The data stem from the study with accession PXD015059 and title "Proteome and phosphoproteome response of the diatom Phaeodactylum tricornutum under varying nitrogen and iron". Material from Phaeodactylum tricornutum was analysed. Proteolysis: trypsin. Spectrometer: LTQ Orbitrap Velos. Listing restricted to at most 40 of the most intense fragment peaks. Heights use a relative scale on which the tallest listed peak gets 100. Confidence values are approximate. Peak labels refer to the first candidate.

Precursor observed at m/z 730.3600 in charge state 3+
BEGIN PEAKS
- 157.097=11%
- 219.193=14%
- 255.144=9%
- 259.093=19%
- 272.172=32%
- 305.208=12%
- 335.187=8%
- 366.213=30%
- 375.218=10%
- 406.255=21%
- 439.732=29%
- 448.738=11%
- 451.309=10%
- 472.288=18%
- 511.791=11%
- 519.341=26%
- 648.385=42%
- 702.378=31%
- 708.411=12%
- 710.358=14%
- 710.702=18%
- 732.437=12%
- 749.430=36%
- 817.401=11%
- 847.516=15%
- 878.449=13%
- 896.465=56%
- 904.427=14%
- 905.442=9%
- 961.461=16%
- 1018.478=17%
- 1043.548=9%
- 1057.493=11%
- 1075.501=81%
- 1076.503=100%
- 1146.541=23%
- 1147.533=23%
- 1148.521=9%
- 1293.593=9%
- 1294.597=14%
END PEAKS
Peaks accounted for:
272.172: y2
472.288: y4
702.378: y6
817.401: y7
904.427: y8
961.461: y9
1018.478: y10
1075.501: y11
1146.541: y12
1293.593: y13
406.255: b1
519.341: b2
648.385: b3
749.430: b4
896.465: b5
1043.548: b6
255.144: y2-NH3
1057.493: y11-H2O
878.449: b5-H2O
1076.503: y11 isotope
Best match: (itraq8)-TIETM(ox)FAGGGSDTESLPR
Est. probability: 99%
Elemental formula: C85[13C]7H149N24[15N]O34S
Precursor error: -2.0 ppm
From protein: Tyrosine--tRNA ligase (PTTT1_LOCUS12061, A0A8J9S1Q6)
Position in protein: 390-407
Species: Phaeodactylum tricornutum
Neutral mass: 2188.058 Da
Order not shown by the fragments: T13-E14, S15-L16, P17-R18